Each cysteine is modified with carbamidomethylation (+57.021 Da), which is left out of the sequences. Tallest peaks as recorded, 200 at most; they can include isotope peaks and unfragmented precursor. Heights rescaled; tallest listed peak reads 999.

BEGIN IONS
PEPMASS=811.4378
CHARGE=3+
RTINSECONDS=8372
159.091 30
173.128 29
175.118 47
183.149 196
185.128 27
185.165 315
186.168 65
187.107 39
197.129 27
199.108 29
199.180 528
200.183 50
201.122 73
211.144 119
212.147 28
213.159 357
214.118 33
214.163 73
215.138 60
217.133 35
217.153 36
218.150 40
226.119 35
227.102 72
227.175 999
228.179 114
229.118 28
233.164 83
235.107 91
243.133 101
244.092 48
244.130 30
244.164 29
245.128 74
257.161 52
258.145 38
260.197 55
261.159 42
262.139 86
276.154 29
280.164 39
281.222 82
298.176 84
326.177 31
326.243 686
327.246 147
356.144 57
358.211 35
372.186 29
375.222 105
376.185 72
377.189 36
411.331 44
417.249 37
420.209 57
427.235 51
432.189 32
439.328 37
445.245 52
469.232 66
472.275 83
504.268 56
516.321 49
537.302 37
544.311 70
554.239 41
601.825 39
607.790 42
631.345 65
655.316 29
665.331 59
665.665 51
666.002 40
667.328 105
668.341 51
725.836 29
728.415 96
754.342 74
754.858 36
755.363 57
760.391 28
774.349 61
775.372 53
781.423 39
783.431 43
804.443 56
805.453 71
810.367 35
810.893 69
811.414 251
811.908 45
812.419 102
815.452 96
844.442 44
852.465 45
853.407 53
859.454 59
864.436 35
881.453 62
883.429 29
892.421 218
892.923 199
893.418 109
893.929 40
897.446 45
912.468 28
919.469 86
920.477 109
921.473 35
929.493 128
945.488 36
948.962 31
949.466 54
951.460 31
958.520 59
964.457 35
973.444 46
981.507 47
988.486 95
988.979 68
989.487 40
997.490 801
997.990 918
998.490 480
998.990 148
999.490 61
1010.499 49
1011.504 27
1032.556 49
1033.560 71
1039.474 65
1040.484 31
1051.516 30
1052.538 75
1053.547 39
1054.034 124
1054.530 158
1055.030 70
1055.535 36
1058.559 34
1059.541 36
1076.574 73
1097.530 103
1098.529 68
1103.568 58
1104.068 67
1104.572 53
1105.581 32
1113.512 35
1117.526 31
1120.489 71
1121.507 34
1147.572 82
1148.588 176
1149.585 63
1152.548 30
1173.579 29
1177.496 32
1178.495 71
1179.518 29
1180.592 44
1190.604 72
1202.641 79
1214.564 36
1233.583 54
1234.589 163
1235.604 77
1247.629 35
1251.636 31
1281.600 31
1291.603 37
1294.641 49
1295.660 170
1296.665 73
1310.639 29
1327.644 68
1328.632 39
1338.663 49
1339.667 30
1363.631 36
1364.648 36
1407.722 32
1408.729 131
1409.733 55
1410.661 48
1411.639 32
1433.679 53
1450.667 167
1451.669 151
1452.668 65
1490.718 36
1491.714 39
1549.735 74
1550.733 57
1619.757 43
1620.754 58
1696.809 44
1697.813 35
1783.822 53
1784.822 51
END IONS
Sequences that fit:
  LLVIPISFVSEHSETLYELDK: very strong, 99%
Error: +1.2 ppm | Matched intensity: 59% | Backbone bonds with an ion: 17 of 20 | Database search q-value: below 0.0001 | Organism: Aquifex aeolicus | Neutral mass: 2431.292 Da | Order not shown by the fragments: T15-L16, D20-K21
Peak identities: IS-28 internal 173.128; IP-28 internal 183.149; LV-28 internal 185.165; LV-28 internal isotope 186.168; VS internal 187.107; TL-18 internal 197.129; a2 199.180; a2 isotope 200.183; IS internal 201.122; IP internal 211.144; IP internal isotope 212.147; LV internal 213.159; LV internal isotope 214.163; TL internal 215.138; b2 227.175; b2 isotope 228.179; LD internal 229.118; SF internal 235.107; EL internal 243.133; y2-18 244.130; y2 262.139; PIS-18 internal 280.164; PIS internal 298.176; b3 326.243; b3 isotope 327.246; y3 375.222; a4 411.331; b4 439.328; PISF internal 445.245; y4 504.268; PISFV internal 544.311; PISFVS internal 631.345; y5 667.328; y12^2+ 725.836; y13^2+ 775.372; y7-17 864.436; y7 881.453; y15^2+ 892.421; y15^2+ isotope 892.923; y15^2+ 2nd isotope 893.418; y16^2+ 948.962; y16^2+ isotope 949.466; y17-18^2+ 988.486; y17-18^2+ isotope 988.979; y17-18^2+ 2nd isotope 989.487; y17^2+ 997.490; y17^2+ isotope 997.990; y17^2+ 2nd isotope 998.490; y17^2+ 3rd isotope 998.990; y8 1010.499; y8 isotope 1011.504; y18^2+ 1054.034; y18^2+ isotope 1054.530; y18^2+ 2nd isotope 1055.030; y18^2+ 3rd isotope 1055.535; y9 1097.530; y9 isotope 1098.529; y19^2+ 1103.568; y19^2+ isotope 1104.068; y19^2+ 2nd isotope 1104.572; y10 1234.589; y11 1363.631; y12 1450.667; y12 isotope 1451.669; y12 2nd isotope 1452.668; y13 1549.735; y13 isotope 1550.733; y14 1696.809; y14 isotope 1697.813; y15 1783.822; y15 isotope 1784.822

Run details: This sample is of Aquifex aeolicus origin. Sample conditions: strain: VF5; material: cells; medium: SME mineral medium with thiosulfate under H2/CO2; time: late exponential phase; extract: total protein extract (5% SDS), S-Trap digestion. Digestion of the proteins employed trypsin. Mass spectrometer Q Exactive, fragmentation HCD.